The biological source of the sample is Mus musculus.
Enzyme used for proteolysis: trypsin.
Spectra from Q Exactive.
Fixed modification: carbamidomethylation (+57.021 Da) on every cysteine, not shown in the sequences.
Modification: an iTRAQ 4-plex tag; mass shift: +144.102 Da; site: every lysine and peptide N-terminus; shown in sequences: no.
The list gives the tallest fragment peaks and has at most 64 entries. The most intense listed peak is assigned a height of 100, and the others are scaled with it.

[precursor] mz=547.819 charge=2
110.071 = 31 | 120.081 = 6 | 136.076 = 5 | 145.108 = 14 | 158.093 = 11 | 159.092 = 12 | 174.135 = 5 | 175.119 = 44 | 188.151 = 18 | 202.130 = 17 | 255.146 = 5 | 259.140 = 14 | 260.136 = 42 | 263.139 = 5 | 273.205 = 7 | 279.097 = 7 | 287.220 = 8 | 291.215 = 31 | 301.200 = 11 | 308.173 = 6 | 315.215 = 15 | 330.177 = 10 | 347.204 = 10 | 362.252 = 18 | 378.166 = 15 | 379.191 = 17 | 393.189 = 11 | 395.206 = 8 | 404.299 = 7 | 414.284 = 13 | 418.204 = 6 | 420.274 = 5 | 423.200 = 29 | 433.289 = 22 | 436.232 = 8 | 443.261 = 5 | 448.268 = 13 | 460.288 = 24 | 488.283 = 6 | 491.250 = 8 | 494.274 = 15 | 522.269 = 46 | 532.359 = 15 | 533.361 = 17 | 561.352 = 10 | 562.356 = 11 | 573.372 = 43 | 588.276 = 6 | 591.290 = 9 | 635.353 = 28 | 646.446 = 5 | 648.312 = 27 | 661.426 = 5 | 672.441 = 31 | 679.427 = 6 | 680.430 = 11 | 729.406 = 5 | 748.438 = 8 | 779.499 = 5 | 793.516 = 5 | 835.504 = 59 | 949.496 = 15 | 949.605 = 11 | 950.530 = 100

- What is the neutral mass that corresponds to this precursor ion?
  1093.623 Da, the result of (m/z minus 1.00728) times 2.

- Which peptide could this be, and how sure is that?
  DYVILATR
Chance of being right: 0.99

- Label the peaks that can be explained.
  {"835.50": "y7", "522.27": "b3", "175.12": "y1", "573.37": "y5", "260.14": "b1", "672.44": "y6", "423.20": "b2", "635.35": "b4", "460.29": "y4", "494.27": "a3", "145.11": "whole tag", "259.14": "y2-NH3", "158.09": "y1-NH3", "347.20": "y3", "330.18": "y3-NH3", "395.21": "a2", "748.44": "b5", "443.26": "y4-NH3", "136.08": "Y immonium", "263.14": "YV internal"}

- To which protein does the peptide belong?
  Protein odr-4 homolog (Odr4, Q4PJX1), residues 39 to 46.

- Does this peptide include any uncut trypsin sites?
  No.